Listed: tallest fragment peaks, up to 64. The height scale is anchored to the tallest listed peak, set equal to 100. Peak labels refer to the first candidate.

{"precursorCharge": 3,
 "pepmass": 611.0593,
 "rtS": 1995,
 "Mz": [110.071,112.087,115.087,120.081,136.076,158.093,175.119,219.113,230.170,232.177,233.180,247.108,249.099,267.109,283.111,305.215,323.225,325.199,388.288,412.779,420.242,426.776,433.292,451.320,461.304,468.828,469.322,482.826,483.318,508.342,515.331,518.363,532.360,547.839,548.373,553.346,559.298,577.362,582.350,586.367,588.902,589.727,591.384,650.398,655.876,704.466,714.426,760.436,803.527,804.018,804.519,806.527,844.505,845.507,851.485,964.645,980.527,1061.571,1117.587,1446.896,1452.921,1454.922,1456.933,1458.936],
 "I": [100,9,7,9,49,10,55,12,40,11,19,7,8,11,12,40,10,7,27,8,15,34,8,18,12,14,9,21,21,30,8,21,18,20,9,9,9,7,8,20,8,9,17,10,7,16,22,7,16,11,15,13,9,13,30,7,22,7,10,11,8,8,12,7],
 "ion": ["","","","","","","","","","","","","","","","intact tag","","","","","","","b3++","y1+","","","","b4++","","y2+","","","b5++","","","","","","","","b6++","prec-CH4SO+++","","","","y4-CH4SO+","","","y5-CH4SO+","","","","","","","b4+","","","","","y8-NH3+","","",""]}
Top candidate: (tmtpro)-GK(tmtpro)AVVLM(ox)GK(tmtpro)
Confidence: 90%
Chemical formula: C64[13C]21H150N14[15N]6O20S
Calculated monoisotopic mass: 1830.1583 Da
Explained intensity: 19%
Bond coverage: 6 of 8
Protein: Large ribosomal subunit protein uL10 (RPLP0, P05388)
Position in protein: 49-57
Taxon: Homo sapiens
Residues whose order the peaks leave open: G1-A3

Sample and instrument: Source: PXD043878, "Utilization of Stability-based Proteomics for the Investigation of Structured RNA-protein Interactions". The sample was obtained from Homo sapiens. Sample conditions: strain: LNCaP; material: nuclear lysate. Proteins were subjected to digestion with trypsin. The peptide ions were fragmented by HCD; the mass spectrometer was Orbitrap Exploris 480.